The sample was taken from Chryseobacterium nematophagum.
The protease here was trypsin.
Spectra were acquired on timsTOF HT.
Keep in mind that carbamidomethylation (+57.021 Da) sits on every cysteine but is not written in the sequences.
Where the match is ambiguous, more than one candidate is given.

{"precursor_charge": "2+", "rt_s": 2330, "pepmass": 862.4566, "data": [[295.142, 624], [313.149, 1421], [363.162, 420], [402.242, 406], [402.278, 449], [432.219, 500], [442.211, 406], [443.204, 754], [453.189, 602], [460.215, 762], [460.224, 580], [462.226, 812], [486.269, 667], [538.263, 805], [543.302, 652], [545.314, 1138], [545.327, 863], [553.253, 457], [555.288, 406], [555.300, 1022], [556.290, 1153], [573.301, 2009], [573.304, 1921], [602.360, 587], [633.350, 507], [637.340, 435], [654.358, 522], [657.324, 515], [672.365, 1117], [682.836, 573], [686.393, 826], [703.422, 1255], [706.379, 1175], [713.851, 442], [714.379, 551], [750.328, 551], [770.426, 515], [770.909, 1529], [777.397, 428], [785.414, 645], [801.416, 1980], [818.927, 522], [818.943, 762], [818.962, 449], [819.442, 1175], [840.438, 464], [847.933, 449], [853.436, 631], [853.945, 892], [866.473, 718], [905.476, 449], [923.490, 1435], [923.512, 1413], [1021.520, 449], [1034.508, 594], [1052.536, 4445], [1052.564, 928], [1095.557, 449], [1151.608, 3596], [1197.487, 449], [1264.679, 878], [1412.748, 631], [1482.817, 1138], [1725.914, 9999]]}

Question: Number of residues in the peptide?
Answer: Residues: 16.

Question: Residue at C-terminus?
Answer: R = arginine.

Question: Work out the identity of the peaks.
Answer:
295.142	b4-H2O
313.149	b4
402.278	y3
442.211	b5-H2O
460.215	b5
486.269	int PGAFL
555.288	b6-H2O
573.304	b6
602.360	y5
654.358	b7-H2O
672.365	b7
686.393	y6-NH3
703.422	y6
706.379	y12++
770.426	y14++
801.416	b8
818.943	y15++
819.442	y15++ isotope
840.438	b9-H2O
853.436	prec-H2O++
853.945	prec-NH3++
866.473	y7
905.476	y8-H2O
923.490	y8
1034.508	y9-H2O
1052.536	y9
1151.608	y10
1264.679	y11
1482.817	y13

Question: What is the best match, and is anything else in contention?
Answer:
* SPGAFLVEGYTAEVKR [very high, 99%]

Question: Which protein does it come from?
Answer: Peptidase C1A papain C-terminal domain-containing protein (D1632_06025, A0A3M7LAY4), residues 271 to 286.

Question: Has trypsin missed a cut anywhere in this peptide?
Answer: 1, C-terminal to K15.